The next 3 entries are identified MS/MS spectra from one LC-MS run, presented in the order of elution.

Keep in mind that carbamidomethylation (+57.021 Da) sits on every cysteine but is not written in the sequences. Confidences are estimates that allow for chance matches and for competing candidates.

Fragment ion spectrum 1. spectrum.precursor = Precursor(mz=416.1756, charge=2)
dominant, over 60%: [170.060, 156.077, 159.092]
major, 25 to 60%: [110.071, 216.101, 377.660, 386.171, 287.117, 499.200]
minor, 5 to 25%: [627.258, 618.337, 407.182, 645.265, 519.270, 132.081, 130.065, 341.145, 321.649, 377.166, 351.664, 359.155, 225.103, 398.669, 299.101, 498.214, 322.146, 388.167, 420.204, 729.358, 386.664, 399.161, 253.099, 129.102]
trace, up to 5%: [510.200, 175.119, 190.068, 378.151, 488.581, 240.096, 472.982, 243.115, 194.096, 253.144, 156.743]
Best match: WEQTMH
Confidence: 0.98
Backbone bonds with an ion: 4 of 5
From protein: Malonyl-CoA-acyl carrier protein transacylase, mitochondrial (MCAT, Q8IVS2)
Organism: Homo sapiens
Residues whose order the peaks leave open: E2-Q3
Marked peaks:
| m/z | ion |
|---|---|
| 110.071 | immonium H |
| 156.077 | y1 |
| 159.092 | immonium W |
| 287.117 | y2 |
| 341.145 | int(EQT-H2O) |
| 359.155 | int(EQT) |
| 388.167 | y3 |
| 498.214 | y4-H2O |
| 499.200 | y4-NH3 |
| 627.258 | y5-H2O |
| 645.265 | y5 |

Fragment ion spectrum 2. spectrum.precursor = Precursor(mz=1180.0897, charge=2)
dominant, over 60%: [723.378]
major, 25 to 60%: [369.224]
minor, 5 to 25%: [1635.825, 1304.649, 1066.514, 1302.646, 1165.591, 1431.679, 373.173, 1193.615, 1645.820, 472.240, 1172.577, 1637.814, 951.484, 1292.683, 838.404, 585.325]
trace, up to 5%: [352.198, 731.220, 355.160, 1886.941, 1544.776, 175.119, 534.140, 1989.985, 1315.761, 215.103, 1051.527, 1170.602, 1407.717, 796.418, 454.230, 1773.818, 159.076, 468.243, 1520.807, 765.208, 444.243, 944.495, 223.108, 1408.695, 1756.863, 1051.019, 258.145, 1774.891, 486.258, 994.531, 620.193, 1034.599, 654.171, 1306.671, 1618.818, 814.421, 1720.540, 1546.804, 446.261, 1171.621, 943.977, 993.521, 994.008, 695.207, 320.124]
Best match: SAVDVLQTLEHVDLDPQEPPR isolated at M+1
Confidence: 0.90
Backbone bonds with an ion: 16 of 20
From protein: Malonyl-CoA-acyl carrier protein transacylase, mitochondrial (MCAT, Q8IVS2)
Organism: Homo sapiens
Residues whose order the peaks leave open: S1-A2, P16-E18
Marked peaks:
| m/z | ion |
|---|---|
| 159.076 | b2 |
| 175.119 | y1 |
| 215.103 | int(VD) |
| 258.145 | b3 |
| 352.198 | y3-NH3 |
| 355.160 | b4-H2O |
| 369.224 | y3 |
| 373.173 | b4 |
| 444.243 | a5 |
| 454.230 | b5-H2O |
| 472.240 | b5 |
| 585.325 | b6 |
| 723.378 | y6 |
| 796.418 | b8-H2O |
| 814.421 | b8 |
| 838.404 | y7 |
| 943.977 | y16++ |
| 951.484 | y8 |
| 993.521 | y17++ |
| 1051.019 | y18++ |
| 1051.527 | y18++ 13C |
| 1066.514 | y9 |
| 1165.591 | y10 |
| 1170.602 | precursor-H2O++ |
| 1193.615 | b11 |
| 1292.683 | b12 |
| 1302.646 | y11 |
| 1407.717 | b13 |
| 1431.679 | y12 |
| 1520.807 | b14 |
| 1544.776 | y13 |
| 1618.818 | b15-NH3 |
| 1635.825 | b15 |
| 1645.820 | y14 |
| 1756.863 | y15-NH3 |
| 1886.941 | y16 |
| 1989.985 | b18 |

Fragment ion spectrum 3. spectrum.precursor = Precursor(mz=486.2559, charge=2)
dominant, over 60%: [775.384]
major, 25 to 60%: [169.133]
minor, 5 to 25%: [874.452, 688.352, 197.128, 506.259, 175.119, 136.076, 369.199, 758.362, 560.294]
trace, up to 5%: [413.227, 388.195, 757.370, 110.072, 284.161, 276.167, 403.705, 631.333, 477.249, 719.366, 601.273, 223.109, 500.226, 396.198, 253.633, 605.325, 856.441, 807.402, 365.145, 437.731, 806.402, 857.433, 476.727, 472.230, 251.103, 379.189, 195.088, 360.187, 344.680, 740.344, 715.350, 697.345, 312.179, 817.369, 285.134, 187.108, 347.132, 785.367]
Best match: PVSGAFHTR
Confidence: 0.99
Backbone bonds with an ion: 8 of 8
From protein: Malonyl-CoA-acyl carrier protein transacylase, mitochondrial (MCAT, Q8IVS2)
Organism: Homo sapiens
Residues whose order the peaks leave open: none
Marked peaks:
| m/z | ion |
|---|---|
| 110.072 | immonium H |
| 169.133 | a2 |
| 175.119 | y1 |
| 187.108 | int(VS) |
| 197.128 | b2 |
| 276.167 | y2 |
| 284.161 | b3 |
| 285.134 | int(FH) |
| 344.680 | y6++ |
| 379.189 | y7-H2O++ |
| 388.195 | y7++ |
| 396.198 | y3-NH3 |
| 413.227 | y3 |
| 437.731 | y8++ |
| 477.249 | precursor-H2O++ |
| 560.294 | y4 |
| 631.333 | y5 |
| 688.352 | y6 |
| 757.370 | y7-H2O |
| 758.362 | y7-NH3 |
| 775.384 | y7 |
| 856.441 | y8-H2O |
| 857.433 | y8-NH3 |
| 874.452 | y8 |

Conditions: The sample is from Homo sapiens. Fragmentation: HCD.